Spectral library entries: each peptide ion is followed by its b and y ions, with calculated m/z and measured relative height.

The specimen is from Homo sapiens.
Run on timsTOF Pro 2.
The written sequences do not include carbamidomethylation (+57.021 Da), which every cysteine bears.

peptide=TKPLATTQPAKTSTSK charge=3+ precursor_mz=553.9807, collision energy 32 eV
  335.193,10 "y3"
  410.232,56 "y8²⁺"
  422.225,56 "y4"
  505.287,33 "b10²⁺"
  523.272,60 "y5"
  524.785,30 "y10²⁺"
  575.309,23 "y11²⁺"
  610.828,71 "y12²⁺"
  651.367,46 "y6"
  663.375,10 "b13²⁺"
  667.370,10 "y13²⁺"
  713.419,32 "b7"
  715.896,100 "y14²⁺"
  722.404,11 "y7"
  819.457,76 "y8"
  1048.563,13 "y10"
  1149.611,27 "y11"
  1220.648,54 "y12"

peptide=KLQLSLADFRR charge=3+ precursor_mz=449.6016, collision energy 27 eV
  478.288,32 "y3"
  489.280,28 "y8²⁺"
  553.309,100 "y9²⁺"
  593.315,49 "y4"
  609.851,43 "y10²⁺"
  664.353,68 "y5"
  864.469,26 "y7"

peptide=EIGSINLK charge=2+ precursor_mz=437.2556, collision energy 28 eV
  260.197,21 "y2"
  374.240,23 "y3"
  487.324,46 "y4"
  574.356,38 "y5"
  631.377,100 "y6"
  744.461,11 "y7"

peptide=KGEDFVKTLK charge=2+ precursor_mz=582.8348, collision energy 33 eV
  260.197,54 "y2"
  361.245,56 "y3"
  430.193,100 "b4"
  489.340,44 "y4"
  577.262,21 "b5"
  588.408,89 "y5"
  676.330,36 "b6"
  735.476,85 "y6"
  804.425,64 "b7"
  850.503,16 "y7"
  979.546,16 "y8"
  1018.557,16 "b9"
  1036.567,80 "y9"

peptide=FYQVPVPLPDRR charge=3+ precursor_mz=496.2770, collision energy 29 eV
  331.220,44 "y2"
  377.222,100 "y6²⁺"
  475.283,43 "y8²⁺"
  588.846,73 "y10²⁺"
  1048.626,11 "y9"

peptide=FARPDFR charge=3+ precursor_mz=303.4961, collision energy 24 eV
  322.187,100 "y2"
  381.206,35 "y6²⁺"
  437.214,23 "y3"
  472.267,49 "b4"
  534.267,28 "y4"
  587.294,43 "b5"

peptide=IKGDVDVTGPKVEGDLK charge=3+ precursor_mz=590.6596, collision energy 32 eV
  147.113,71 "y1"
  561.288,100 "y5"
  571.824,48 "y11²⁺"
  628.330,75 "b6"
  698.378,81 "b14²⁺"
  755.891,94 "b15²⁺"
  885.468,56 "b9"
  1043.573,83 "y10"